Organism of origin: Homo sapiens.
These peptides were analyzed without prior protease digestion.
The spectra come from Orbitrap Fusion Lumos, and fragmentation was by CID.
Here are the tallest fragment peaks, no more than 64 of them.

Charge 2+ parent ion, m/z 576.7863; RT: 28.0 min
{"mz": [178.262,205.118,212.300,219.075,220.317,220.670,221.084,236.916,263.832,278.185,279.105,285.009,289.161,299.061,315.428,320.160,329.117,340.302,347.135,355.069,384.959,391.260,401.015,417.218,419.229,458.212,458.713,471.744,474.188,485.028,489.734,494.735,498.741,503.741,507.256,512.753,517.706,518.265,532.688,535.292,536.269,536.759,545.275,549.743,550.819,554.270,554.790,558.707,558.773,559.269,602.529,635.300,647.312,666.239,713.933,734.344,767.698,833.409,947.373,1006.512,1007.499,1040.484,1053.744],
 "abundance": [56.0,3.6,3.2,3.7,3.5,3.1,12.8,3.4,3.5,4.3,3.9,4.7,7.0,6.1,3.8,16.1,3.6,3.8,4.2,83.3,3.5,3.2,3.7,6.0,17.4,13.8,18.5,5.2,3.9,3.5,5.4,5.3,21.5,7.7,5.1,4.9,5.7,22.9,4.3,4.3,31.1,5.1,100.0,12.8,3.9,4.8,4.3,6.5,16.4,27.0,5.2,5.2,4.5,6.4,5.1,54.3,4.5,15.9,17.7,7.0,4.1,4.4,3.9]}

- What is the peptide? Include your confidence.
  GVYVSETQNR, probability 0.99

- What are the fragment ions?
  * 289.161 = y2
* 320.160 = b3
* 417.218 = y3
* 419.229 = b4
* 489.734 = y8-H2O²⁺
* 498.741 = y8²⁺
* 518.265 = y4
* 635.300 = b6
* 647.312 = y5
* 734.344 = y6
* 833.409 = y7

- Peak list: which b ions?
  b3, b4 and b6.

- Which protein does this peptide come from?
  Nuclear pore complex protein Nup160 (NUP160, Q12769), residues 141 to 150.

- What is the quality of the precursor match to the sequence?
  +0.8 ppm, based on a calculated m/z of 576.7858.

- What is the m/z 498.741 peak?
  The annotation at m/z 498.741 is y8²⁺, which stands for the last 8 residues (YVSETQNR), charge 2+.